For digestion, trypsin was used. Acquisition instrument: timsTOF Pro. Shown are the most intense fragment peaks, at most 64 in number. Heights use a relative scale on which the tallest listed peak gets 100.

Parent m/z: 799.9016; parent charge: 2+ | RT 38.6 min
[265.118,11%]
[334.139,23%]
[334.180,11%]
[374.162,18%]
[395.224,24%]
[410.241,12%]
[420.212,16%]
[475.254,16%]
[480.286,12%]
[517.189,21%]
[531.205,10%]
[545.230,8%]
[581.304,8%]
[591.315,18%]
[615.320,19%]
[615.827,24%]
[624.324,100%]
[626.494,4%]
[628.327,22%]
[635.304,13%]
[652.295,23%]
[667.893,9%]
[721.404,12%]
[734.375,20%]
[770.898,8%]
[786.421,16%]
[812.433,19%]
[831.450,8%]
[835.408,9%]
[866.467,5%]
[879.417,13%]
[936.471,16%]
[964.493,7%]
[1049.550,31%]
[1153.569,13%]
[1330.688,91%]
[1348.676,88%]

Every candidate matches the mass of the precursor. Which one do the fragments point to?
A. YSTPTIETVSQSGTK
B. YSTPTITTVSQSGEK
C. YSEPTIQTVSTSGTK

YSTPTITTVSQSGEK, labeled B. Tally of matched b and y ions: 4 for A, 9 for B and 1 for C.

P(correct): 99%
What each peak is: y_12++ 624.32 | y_13-H2O 1330.69 | y_13 1348.68 | y_10 1049.55 | y_12-H2O++ iso1 615.83 | b_3-H2O 334.14 | y_7 734.38 | y_12-H2O++ 615.32 | y_9 936.47 | y_4 420.21 | y_6 635.30 | y_8 835.41 | b_9 964.49